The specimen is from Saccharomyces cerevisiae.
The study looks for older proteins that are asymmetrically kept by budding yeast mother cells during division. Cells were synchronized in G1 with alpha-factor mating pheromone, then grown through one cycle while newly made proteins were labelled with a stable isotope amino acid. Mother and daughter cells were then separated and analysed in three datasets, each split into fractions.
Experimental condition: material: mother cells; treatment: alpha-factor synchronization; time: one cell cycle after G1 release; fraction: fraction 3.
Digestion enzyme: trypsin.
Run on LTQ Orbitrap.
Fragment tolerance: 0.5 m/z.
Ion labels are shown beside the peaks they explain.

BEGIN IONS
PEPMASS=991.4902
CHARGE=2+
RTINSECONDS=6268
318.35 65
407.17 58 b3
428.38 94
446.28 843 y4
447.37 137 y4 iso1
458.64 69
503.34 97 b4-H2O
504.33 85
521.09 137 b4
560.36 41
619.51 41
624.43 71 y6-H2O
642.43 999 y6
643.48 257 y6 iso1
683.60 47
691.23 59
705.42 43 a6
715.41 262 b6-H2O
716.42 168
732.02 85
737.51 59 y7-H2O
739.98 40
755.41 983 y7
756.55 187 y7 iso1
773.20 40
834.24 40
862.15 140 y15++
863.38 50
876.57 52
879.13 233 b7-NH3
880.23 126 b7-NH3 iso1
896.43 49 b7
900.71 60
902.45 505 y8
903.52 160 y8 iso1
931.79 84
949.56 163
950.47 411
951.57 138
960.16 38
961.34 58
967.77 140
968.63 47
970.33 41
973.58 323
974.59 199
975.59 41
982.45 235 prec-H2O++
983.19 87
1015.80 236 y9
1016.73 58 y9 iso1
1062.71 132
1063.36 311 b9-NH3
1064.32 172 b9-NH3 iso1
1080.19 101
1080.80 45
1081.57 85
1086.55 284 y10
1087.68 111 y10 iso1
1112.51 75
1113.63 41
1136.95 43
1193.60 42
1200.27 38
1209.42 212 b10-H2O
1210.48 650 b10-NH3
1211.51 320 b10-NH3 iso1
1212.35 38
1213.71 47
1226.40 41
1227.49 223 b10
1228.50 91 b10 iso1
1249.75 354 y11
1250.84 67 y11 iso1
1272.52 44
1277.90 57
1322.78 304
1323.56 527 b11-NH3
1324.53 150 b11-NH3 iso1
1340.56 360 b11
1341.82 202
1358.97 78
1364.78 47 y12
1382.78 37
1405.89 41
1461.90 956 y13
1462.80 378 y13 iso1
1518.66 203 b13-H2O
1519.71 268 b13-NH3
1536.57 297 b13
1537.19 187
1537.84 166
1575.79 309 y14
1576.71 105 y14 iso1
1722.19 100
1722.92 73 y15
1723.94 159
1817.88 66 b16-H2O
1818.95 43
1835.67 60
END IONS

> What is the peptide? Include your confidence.
QMFNPDYALFLPVPSDK [very high, 99%]

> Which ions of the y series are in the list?
y4, y6, y7, y8, y9, y10, y11, y12, y13, y14 and y15.